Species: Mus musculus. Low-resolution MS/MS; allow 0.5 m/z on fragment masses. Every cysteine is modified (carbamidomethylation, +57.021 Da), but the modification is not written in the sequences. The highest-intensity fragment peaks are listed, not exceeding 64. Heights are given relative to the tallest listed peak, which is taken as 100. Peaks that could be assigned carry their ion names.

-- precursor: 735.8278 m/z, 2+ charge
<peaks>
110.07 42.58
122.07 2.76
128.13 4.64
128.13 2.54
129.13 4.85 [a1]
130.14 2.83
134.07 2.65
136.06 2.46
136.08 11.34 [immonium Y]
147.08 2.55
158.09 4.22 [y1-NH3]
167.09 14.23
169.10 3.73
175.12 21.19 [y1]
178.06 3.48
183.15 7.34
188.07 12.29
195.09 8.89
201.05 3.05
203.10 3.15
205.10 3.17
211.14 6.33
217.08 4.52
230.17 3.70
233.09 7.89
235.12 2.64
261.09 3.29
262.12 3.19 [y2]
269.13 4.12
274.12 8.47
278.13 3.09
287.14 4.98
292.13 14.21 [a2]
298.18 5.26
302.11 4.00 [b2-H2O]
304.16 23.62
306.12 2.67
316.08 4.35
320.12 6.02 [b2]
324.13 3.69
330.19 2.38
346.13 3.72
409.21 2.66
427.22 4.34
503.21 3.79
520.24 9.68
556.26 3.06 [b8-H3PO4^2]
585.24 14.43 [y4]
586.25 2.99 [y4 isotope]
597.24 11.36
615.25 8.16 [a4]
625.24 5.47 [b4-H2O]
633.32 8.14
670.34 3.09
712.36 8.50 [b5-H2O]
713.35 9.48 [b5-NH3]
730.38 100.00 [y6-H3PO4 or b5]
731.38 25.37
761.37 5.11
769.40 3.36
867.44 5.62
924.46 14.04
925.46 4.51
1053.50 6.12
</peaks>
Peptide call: RYS(+79.97)RSRS(+79.97)RSR
Probability: 0.25
Also possible: RYS(+79.97)RS(+79.97)RSRSR (0.15); RYSRS(+79.97)RS(+79.97)RSR (0.15); RYS(+79.97)RSRSRS(+79.97)R (0.15); anything else (0.30)
Neutral mass: 1469.641 Da